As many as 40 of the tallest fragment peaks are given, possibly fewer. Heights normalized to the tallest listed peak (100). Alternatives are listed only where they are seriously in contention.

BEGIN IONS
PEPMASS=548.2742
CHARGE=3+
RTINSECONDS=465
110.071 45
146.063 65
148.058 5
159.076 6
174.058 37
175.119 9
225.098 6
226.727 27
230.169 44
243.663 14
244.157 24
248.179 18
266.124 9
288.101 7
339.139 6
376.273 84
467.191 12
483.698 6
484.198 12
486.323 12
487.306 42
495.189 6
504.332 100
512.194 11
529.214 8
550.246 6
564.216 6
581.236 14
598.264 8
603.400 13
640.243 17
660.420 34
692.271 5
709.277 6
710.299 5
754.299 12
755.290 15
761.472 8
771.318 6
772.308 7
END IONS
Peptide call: [Acetyl]-MNSHQNQTGVQK[TMT6plex] [very high]
Mods: acetylation on the N-terminus and a TMT 6/10/11-plex tag on K12 | Chemical formula: C64[13C]4H112N21[15N]O23S | Mass error: -5.4 ppm | Explained intensity: 78% | Bonds covered: 10 of 11 | Order not shown by the fragments: S3-H4
Marked peaks: 376.273 [y(1)] | 504.332 [y(2)] | 603.400 [y(3)] | 660.420 [y(4)] | 761.472 [y(5)] | 174.058 [b(1)] | 288.101 [b(2)] | 512.194 [b(4)] | 640.243 [b(5)] | 754.299 [b(6)] | 486.323 [y(2)-H2O] | 487.306 [y(2)-NH3] | 244.157 [y(2)-NH3(2+)] | 146.063 [a(1)] | 484.198 [a(4)] | 159.076 [internal TG] | 225.098 [internal SH] | 266.124 [internal HQ] | 339.139 [internal NSH] | 467.191 [internal NSHQ] | 110.071 [imm(H)] | 230.169 [intact tag]

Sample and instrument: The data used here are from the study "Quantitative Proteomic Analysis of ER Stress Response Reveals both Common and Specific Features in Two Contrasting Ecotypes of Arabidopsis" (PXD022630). The sample under study is from Arabidopsis thaliana. Recorded for this sample: material: whole seedlings. Proteins were cut into peptides with trypsin. Tandem mass spectra were obtained on Q Exactive by means of HCD fragmentation.